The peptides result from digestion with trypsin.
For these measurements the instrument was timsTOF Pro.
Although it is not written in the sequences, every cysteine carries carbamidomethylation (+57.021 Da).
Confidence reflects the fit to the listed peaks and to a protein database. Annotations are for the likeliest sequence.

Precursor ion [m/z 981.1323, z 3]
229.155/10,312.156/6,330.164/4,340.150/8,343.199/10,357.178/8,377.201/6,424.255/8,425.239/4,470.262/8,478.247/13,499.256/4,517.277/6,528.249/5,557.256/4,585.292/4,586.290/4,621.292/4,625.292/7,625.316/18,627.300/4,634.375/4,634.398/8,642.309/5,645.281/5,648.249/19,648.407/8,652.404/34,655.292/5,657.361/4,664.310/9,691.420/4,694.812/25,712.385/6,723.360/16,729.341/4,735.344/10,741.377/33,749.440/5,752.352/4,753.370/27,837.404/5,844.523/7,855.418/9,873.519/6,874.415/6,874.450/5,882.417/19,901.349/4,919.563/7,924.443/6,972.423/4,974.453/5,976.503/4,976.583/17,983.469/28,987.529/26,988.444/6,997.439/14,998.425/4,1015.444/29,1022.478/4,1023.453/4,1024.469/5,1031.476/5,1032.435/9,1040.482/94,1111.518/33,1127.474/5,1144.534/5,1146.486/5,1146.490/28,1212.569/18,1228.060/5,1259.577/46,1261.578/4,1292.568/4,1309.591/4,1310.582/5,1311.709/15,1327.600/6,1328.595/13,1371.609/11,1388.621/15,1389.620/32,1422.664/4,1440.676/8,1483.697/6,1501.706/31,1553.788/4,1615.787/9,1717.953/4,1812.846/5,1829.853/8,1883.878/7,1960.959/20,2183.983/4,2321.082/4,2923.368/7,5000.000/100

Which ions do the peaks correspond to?
312.156 [int(LDT-H2O)] | 330.164 [int(LDT)] | 340.150 [b3-NH3] | 357.178 [b3] | 377.201 [y3] | 470.262 [b4] | 478.247 [y4] | 585.292 [b5] | 625.292 [b6-NH3] | 625.316 [y5] | 642.309 [b6] | 655.292 [y12-H2O 2+] | 664.310 [y12 2+] | 723.360 [b7-H2O] | 741.377 [b7] | 753.370 [y6] | 837.404 [b8-H2O] | 855.418 [b8] | 882.417 [y7] | 983.469 [y8] | 997.439 [b9-H2O] | 998.425 [b9-NH3] | 1015.444 [b9] | 1022.478 [y9-H2O] | 1023.453 [y9-NH3] | 1040.482 [y9] | 1111.518 [y10] | 1146.490 [b10] | 1212.569 [y11] | 1228.060 [y22-NH3 2+] | 1259.577 [b11] | 1309.591 [y12-H2O] | 1310.582 [y12-NH3] | 1327.600 [y12] | 1371.609 [b12-NH3] | 1388.621 [b12] | 1422.664 [y13-H2O] | 1440.676 [y13] | 1483.697 [b13-H2O] | 1501.706 [b13] | 1553.788 [y14] | 1812.846 [b16-H2O] | 1883.878 [b17-H2O] | 2183.983 [y19-NH3]

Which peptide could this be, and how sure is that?
* QVEIDGVNCMLEILDTAGTEQFTAMR: very strong, 99%

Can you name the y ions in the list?
y3, y4, y5, y6, y7, y8, y9, y10, y11, y12, y13 and y14.

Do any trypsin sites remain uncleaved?
No missed cleavages.

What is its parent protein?
small monomeric GTPase (XAT740_LOCUS7213, A0A813YJC1, Adineta ricciae), residues 52 to 77 (other genes whose proteins hold it: 3).